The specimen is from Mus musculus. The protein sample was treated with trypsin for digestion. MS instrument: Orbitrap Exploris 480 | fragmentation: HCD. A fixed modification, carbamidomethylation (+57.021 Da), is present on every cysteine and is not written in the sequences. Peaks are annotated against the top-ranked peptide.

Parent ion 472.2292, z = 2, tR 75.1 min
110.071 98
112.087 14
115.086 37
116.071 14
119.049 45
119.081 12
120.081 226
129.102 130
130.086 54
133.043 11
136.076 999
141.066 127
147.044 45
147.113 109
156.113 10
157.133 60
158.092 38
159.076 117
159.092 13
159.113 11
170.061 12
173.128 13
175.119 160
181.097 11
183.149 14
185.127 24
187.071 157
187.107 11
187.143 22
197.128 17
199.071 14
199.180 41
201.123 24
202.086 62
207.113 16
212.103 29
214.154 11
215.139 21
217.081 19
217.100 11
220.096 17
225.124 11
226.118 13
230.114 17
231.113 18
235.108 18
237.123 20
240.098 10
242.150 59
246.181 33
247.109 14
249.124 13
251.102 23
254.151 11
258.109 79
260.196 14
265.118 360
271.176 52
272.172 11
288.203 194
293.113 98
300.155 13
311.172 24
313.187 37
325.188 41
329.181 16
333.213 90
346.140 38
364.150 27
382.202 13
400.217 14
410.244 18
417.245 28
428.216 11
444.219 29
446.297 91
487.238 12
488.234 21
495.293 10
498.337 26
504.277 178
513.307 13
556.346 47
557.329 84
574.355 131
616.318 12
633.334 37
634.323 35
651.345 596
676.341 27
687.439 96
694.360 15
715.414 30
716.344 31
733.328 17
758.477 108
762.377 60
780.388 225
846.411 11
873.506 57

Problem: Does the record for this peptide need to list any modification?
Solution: None.

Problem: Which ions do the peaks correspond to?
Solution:
175.119 y1
288.203 y2
417.245 y3
504.277 y4
651.345 y5
780.388 y6
293.113 b2
158.092 y1-NH3
271.176 y2-NH3
400.217 y3-NH3
633.334 y5-H2O
634.323 y5-NH3
762.377 y6-H2O
265.118 a2
199.071 int SE-H2O
207.113 int FS-CO
217.081 int SE
235.108 int FS
346.140 int EFS-H2O
364.150 int EFS
112.087 imm. R-NH3
120.081 imm. F
136.076 imm. Y

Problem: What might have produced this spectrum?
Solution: YEFSEIR (confidence 99%)
Probable co-eluting peptide: ADALQLSVK (2+), giving y1 147.113, b2 187.071, y2 246.181, b3 258.109, y3 333.213, y4 446.297, y5 574.355, y6 687.439, y7 758.477, y8 873.506